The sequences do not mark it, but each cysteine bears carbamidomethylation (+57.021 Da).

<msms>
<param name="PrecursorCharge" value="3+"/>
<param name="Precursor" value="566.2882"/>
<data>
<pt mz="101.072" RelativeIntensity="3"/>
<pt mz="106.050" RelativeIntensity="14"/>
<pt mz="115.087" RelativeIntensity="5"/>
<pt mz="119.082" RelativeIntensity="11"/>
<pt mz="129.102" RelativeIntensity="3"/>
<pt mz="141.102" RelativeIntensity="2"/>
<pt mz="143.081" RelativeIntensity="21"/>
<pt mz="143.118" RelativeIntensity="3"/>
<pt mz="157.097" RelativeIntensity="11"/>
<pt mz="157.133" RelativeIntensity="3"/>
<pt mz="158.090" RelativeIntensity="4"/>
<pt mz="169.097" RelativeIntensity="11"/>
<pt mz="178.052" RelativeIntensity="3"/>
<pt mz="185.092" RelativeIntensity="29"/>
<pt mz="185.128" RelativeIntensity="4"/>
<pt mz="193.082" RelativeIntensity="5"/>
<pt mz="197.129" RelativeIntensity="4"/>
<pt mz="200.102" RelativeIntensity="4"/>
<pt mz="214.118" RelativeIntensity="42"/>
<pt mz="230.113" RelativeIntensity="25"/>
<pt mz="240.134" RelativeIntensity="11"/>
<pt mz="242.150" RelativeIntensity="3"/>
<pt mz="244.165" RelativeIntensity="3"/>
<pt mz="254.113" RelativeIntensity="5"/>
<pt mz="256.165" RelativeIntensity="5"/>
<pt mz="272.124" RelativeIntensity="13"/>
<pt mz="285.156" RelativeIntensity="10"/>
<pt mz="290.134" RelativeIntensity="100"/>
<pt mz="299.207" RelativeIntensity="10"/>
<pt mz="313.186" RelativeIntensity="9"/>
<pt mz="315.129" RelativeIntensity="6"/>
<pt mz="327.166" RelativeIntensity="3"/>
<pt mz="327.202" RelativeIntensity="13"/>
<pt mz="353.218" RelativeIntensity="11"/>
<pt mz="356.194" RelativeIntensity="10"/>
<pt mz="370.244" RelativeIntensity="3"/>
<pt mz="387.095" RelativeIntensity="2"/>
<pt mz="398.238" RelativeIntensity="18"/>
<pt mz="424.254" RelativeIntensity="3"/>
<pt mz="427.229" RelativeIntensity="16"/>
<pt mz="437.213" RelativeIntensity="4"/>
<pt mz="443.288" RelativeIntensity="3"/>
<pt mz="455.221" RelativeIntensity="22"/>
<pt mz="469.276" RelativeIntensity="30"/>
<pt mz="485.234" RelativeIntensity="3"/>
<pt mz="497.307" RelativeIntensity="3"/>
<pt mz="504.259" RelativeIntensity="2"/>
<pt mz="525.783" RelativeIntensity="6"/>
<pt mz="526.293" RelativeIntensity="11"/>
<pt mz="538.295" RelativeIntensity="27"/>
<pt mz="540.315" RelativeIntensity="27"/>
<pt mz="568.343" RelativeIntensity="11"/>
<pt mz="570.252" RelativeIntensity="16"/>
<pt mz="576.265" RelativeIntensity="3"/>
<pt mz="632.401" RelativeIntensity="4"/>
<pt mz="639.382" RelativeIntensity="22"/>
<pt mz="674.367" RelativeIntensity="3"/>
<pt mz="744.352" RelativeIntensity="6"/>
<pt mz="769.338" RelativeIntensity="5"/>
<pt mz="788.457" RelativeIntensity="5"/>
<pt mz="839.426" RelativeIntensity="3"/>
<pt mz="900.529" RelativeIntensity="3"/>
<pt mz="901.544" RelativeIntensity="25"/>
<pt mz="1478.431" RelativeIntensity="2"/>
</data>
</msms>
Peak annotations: {"106.05": "y1 +S", "193.08": "y2 +S", "290.13": "y3 +P", "576.27": "y7", "744.35": "y9 +PA", "143.08": "b2 +AA", "214.12": "b3 +A", "327.20": "b4 +L", "398.24": "b5 +A", "469.28": "b6 +A", "540.32": "b7 +A", "639.38": "b8 +V", "272.12": "y3-H2O", "115.09": "a2", "299.21": "a4", "370.24": "a5", "141.10": "PA-CO internal", "157.10": "PS-CO internal", "157.13": "AL-CO internal", "169.10": "PA internal", "185.09": "PS internal", "185.13": "AL internal", "200.10": "AQ internal", "230.11": "AAS internal", "240.13": "PAA internal", "242.15": "AAV internal", "256.17": "AAL internal", "313.19": "AAAV internal", "315.13": "AQD internal", "327.17": "PAAS internal", "455.22": "PAASGA internal", "101.07": "immonium Q"}
Call: AAALAAAVAQDPAASGAPSS
Confidence: secure
Theoretical neutral mass: 1695.8428 Da
Error: -0.0 ppm
Bonds covered: 12 of 19
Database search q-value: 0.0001
From protein: Large ribosomal subunit protein mL64 (GADD45GIP1, Q8TAE8)
Protein positions: 203-222
Protein's organism: Homo sapiens
Neutral mass: 1695.843 Da

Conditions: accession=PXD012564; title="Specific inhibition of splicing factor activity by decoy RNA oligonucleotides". Sample: Homo sapiens. Digested with trypsin. Analysis was carried out on Q Exactive. Fragment m/z values are singly charged equivalents where a charge could be assigned, and as recorded otherwise.